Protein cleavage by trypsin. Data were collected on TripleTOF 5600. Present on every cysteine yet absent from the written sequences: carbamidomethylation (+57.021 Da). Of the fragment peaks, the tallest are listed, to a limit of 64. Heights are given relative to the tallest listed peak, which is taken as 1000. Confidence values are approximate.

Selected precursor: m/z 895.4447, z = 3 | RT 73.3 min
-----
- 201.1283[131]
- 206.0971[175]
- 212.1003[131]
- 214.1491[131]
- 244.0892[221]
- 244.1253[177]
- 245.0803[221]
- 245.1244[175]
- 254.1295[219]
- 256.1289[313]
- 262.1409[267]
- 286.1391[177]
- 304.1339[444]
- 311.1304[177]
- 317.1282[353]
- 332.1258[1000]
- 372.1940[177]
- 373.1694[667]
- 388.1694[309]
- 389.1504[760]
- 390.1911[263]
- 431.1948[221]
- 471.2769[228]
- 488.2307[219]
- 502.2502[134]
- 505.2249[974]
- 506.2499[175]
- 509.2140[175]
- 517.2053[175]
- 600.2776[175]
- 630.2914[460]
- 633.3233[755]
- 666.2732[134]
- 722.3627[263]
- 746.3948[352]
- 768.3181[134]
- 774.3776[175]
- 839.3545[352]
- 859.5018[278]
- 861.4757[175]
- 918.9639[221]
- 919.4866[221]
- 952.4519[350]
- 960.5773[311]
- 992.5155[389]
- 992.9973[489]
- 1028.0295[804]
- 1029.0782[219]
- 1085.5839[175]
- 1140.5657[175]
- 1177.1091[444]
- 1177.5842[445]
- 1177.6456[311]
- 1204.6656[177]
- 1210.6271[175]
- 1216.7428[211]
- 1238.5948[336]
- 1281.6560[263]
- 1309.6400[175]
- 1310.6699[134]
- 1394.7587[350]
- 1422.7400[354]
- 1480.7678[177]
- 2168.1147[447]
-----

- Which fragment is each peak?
  244.1253 (y2-H2O); 262.1409 (y2); 304.1339 (a3); 317.1282 (int MGQ); 332.1258 (b3); 372.1940 (y3-H2O); 373.1694 (y3-NH3); 389.1504 (b4); 390.1911 (y3); 505.2249 (y4); 517.2053 (b5); 630.2914 (b6); 633.3233 (y5); 746.3948 (y6); 859.5018 (y7); 861.4757 (y14^2+); 918.9639 (y15^2+); 992.5155 (y16^2+); 1028.0295 (y17^2+); 1177.1091 (y20^2+); 2168.1147 (y18)

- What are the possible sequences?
  1) [Acetyl]-SAMGQLAFDEYGRPFIIIKDQDK: strong, 90%

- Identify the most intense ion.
  m/z 332.1258 is labelled b3, which refers to the first 3 residues (SAM), charge 1+.

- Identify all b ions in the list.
  b3, b4, b5 and b6.

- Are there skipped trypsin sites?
  The enzyme failed to cut after K19, giving a count of 1.

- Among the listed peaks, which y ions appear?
  y2, y3, y4, y5, y6, y7, y14, y15, y16, y17, y18 and y20.